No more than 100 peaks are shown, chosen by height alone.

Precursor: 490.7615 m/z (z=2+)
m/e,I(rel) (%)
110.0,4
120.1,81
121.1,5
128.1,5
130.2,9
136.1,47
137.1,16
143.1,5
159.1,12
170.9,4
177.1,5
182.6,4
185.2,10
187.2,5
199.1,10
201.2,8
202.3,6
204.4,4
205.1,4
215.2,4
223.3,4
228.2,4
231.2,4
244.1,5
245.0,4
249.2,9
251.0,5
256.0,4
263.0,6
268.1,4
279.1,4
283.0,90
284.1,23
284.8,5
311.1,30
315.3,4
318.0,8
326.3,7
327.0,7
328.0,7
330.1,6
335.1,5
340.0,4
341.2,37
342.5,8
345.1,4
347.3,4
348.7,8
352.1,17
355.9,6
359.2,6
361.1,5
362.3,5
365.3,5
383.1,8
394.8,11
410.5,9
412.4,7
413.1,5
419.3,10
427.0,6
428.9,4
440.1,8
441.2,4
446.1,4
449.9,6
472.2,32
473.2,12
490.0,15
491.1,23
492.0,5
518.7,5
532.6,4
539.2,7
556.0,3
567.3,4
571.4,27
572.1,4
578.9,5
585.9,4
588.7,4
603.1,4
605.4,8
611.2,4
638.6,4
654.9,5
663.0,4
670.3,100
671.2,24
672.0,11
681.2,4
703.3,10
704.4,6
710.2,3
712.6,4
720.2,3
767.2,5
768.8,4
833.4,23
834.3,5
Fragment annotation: 136.1 (imm. Y) | 159.1 (imm. W) | 283.0 (a2) | 311.1 (b2) | 341.2 (y2) | 472.2 (y3) | 473.2 (y3 13C) | 571.4 (y4) | 670.3 (y5) | 671.2 (y5 13C) | 833.4 (y6) | 834.3 (y6 13C)
Sequences that fit: {"FYVVMWK(+8.01)": "very high, 98%"}
Modified residues: a heavy SILAC label on K7; Calculated mass: 979.5081 Da; Error: +0.4 ppm; Cleavages seen: 5 of 6; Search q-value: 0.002; Residues whose order the peaks leave open: W6-K7

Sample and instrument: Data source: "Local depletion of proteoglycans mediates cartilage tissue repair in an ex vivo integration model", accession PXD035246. Species of origin: Sus scrofa domesticus. The digest was prepared with trypsin. The fragmentation method was HCD, and the measurements were made on Orbitrap Fusion Lumos. Fragment m/z values are accurate only to about 0.5.